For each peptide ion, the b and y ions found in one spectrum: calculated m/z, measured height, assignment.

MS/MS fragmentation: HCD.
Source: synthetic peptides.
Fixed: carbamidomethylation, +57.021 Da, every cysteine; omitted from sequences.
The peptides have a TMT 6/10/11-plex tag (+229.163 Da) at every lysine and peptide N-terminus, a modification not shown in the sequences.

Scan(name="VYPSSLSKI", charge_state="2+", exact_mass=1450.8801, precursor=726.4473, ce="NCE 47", masses=[329.239,489.360,492.302,576.392,676.387,689.476,763.419,776.508,863.540,876.503,960.593,1123.656], heights=[999,110,260,160,30,40,50,40,40,10,70,20], ion=["b1","y2","b2","y3","b4","y4","b5","y5","y6","b6","y7","y8"])

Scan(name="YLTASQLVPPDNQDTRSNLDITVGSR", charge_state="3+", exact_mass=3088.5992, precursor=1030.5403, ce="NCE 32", masses=[175.119,319.172,393.234,418.241,506.318,519.289,607.365,609.333,632.373,659.857,678.402,717.371,747.400,765.434,838.422,860.484,893.493,895.935,944.461,992.988,1006.577,1042.522,1061.559,1099.064,1105.646,1163.093,1206.609,1229.624,1242.128,1292.652,1318.707,1349.194,1414.778], heights=[110,40,350,20,240,40,190,30,629,909,200,40,50,130,969,20,300,40,40,999,460,160,50,90,759,50,130,190,60,110,50,100,50], ion=["y1","y3","b1","y4","b2","y5","b3","y11(2+)","y6","y12(2+)","b4","y13(2+)","y7","b5","y15(2+)","y8","b6","y16(2+)","y17(2+)","y18(2+)","b7","y19(2+)","y10","y20(2+)","b8","y21(2+)","y22(2+)","b20(2+)","y23(2+)","y24(2+)","y12","y25(2+)","b11"])

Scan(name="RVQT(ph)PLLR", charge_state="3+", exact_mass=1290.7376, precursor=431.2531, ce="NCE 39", masses=[175.119,193.639,243.174,249.674,288.203,307.203,386.271,401.287,485.340,498.340,613.398], heights=[869,310,80,90,210,180,90,210,160,999,20], ion=["y1","b1(2+)","b2(2+)","y4(2+)","y2","b3(2+)","b1","y3","b2","y4","b3"])

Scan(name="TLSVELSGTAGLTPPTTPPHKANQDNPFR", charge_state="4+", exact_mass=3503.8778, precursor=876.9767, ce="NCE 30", masses=[175.119,533.283,550.628,630.402,650.345,682.695,716.378,759.445,825.439,849.449,872.498,926.487,959.561,975.013,1016.583,1023.540,1074.063,1117.630,1130.605,1159.116,1188.667,1194.635,1245.689,1358.773,1459.821,1649.871], heights=[38,75,19,57,38,396,38,189,170,19,151,38,57,151,38,999,207,75,19,151,38,38,113,38,57,19], ion=["y1","y4","y12(3+)","b4","y15(3+)","y16(3+)","y17(3+)","b5","y12(2+)","y22(3+)","b22(3+)","y14(2+)","b7","y15(2+)","b8","y16(2+)","y17(2+)","b9","y18(2+)","y19(2+)","b10","y20(2+)","b11","b12","b13","y12"])

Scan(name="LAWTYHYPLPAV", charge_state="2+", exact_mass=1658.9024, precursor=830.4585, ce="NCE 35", masses=[189.123,286.176,343.254,399.260,414.291,496.313,501.274,582.806,600.371,631.332,659.376,687.874,701.418,864.482,1001.541,1164.604,1261.657], heights=[50,949,150,30,190,80,909,410,180,130,50,110,440,999,450,160,30], ion=["y2","y3","b1","y4","b2","y5","b6(2+)","b7(2+)","b3","b8(2+)","y6","b9(2+)","b4","b5","b6","b7","b8"])

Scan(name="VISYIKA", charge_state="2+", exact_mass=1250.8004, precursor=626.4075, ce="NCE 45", masses=[329.239,442.323,447.313,529.355,560.397,692.418,723.460,810.492], heights=[999,649,370,490,150,280,110,180], ion=["b1","b2","y2","b3","y3","b4","y4","y5"])

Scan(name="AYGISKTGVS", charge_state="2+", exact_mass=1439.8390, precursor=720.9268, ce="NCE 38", masses=[301.207,464.271,521.292,539.837,590.361,618.871,634.376,668.405,720.445,807.477,920.561,977.583,1140.646], heights=[659,300,330,200,190,689,280,599,999,350,140,260,280], ion=["b1","b2","b3","b6(2+)","b7(2+)","b8(2+)","b4","b9(2+)","y5","y6","y7","y8","y9"])

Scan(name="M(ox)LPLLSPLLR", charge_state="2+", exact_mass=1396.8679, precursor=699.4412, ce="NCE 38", masses=[175.119,288.203,377.206,401.287,454.800,490.290,498.340,511.342,585.372,698.456,700.427,811.540,813.511,900.543,908.593,1021.677,1110.679,1223.763], heights=[999,60,629,10,30,360,200,10,170,120,150,60,70,100,999,300,40,20], ion=["y1","y2","b1","y3","y8(2+)","b2","y4","y9(2+)","y5","y6","b4","y7","b5","b6","y8","y9","b8","b9"])

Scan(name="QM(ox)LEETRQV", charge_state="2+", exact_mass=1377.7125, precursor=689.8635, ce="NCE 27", masses=[246.145,358.229,402.246,503.294,505.264,567.295,618.348,631.324,632.336,747.391,874.463,876.433,977.481], heights=[70,210,40,999,50,539,80,210,280,190,60,519,50], ion=["y2","b1","y3","y4","b2","b7(2+)","b3","b8(2+)","y5","b4","y7","b5","b6"])

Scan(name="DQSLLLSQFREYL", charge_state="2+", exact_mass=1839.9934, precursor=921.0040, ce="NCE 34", masses=[132.102,295.165,345.197,473.256,560.288,580.309,673.372,709.404,727.377,773.925,786.456,855.436,899.540,942.468,986.572,1055.552,1114.631,1168.636,1261.699,1281.720,1368.752,1496.811], heights=[30,70,999,280,390,70,569,280,80,190,679,210,410,240,160,240,120,200,30,110,130,260], ion=["y1","y2","b1","b2","b3","y4","b4","b10(2+)","y5","b11(2+)","b5","y6","b6","y7","b7","y8","b8","y9","b9","y10","y11","y12"])

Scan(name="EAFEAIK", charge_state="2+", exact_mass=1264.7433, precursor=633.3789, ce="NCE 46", masses=[359.213,376.276,430.250,489.360,560.397,577.318,689.440,706.361,777.398,836.508,890.482,907.545], heights=[999,629,739,190,180,450,60,739,290,40,40,50], ion=["b1","y1","b2","y2","y3","b3","y4","b4","b5","y5","b6","y6"])

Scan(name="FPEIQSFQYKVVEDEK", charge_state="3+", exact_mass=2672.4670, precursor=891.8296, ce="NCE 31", masses=[376.276,377.239,505.318,749.388,863.982,913.516,1036.077,1085.085,1149.125], heights=[250,624,375,125,250,125,125,375,999], ion=["y1","b1","y2","y4","b10(2+)","b11(2+)","y13(2+)","b14(2+)","y15(2+)"])

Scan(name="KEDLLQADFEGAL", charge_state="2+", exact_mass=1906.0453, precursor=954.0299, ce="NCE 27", masses=[132.102,203.139,260.160,389.203,536.271,587.428,593.366,628.884,686.398,716.471,722.336,759.932,824.453,831.498,850.394,852.964,888.483,944.582,1057.666,1076.562,1185.724,1256.761,1371.788,1518.857], heights=[20,10,20,30,40,30,210,170,979,30,10,390,999,160,20,749,879,60,80,10,70,40,50,10], ion=["y1","y2","y3","y4","y5","b1","b6(2+)","b7(2+)","b8(2+)","b2","y7","b9(2+)","b10(2+)","b3","y8","b11(2+)","b12(2+)","b4","b5","y10","b6","b7","b8","b9"])

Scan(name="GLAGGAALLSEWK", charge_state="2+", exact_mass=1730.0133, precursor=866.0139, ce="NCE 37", masses=[287.192,376.276,400.276,471.313,528.334,562.355,585.356,656.393,691.398,727.430,778.430,840.514,891.514,953.598,1004.598,1040.630,1075.635,1146.672,1169.673,1203.693,1260.715,1331.752,1355.752,1444.836], heights=[649,919,869,609,290,999,400,679,290,969,629,799,380,420,200,190,190,70,260,80,210,150,60,40], ion=["b1","y1","b2","b3","b4","y2","b5","b6","y3","b7","y4","b8","y5","b9","y6","b10","y7","y8","b11","y9","y10","y11","b12","y12"])